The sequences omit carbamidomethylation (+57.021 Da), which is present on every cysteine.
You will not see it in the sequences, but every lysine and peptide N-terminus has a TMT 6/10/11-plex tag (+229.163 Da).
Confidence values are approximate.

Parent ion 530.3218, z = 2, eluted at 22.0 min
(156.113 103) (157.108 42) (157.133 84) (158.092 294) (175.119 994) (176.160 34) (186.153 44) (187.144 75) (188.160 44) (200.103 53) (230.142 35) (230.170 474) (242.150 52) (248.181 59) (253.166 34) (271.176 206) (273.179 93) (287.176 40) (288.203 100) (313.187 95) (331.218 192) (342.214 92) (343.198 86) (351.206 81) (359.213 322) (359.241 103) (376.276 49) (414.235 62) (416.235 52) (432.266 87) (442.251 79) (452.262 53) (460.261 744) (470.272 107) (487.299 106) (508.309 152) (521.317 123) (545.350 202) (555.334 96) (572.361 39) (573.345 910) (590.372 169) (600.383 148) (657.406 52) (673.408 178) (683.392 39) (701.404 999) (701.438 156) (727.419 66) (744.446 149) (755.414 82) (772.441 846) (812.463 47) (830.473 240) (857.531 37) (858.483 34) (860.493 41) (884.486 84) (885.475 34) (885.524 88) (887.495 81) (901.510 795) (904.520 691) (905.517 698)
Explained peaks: 175.119 [y1], 288.203 [y2], 359.241 [y3], 487.299 [y4], 600.383 [y5], 359.213 [b1], 460.261 [b2], 573.345 [b3], 701.404 [b4], 772.441 [b5], 885.524 [b6], 157.108 [y1-H2O], 158.092 [y1-NH3], 271.176 [y2-NH3], 342.214 [y3-NH3], 470.272 [y4-NH3], 442.251 [b2-H2O], 555.334 [b3-H2O], 683.392 [b4-H2O], 755.414 [b5-NH3], 331.218 [a1], 432.266 [a2], 545.350 [a3], 673.408 [a4], 744.446 [a5], 857.531 [a6], 521.317 [prec-H2O++], 200.103 [internal-QA], 242.150 [internal-IQ], 313.187 [internal-IQA], 343.198 [internal-TIQ], 414.235 [internal-TIQA], 230.170 [tag ion]
Suggested sequence: ETIQALR (99%)
Formula: C43[13C]4H83N12[15N]O14 | Calculated mass: 1058.6287 Da | Precursor error: +0.3 ppm | Matched intensity: 66% | Bond coverage: 6 of 6 | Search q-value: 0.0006 | Source protein: RAB11-binding protein RELCH (Relch, A0A8I5ZRA1) | Taxon: Rattus norvegicus | Neutral mass: 1058.629 Da | Residues whose order the peaks leave open: none

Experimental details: The sample material stems from Rattus norvegicus. Peptides were produced with trypsin as the protease. MS2 spectra: HCD, acquired on Orbitrap Fusion.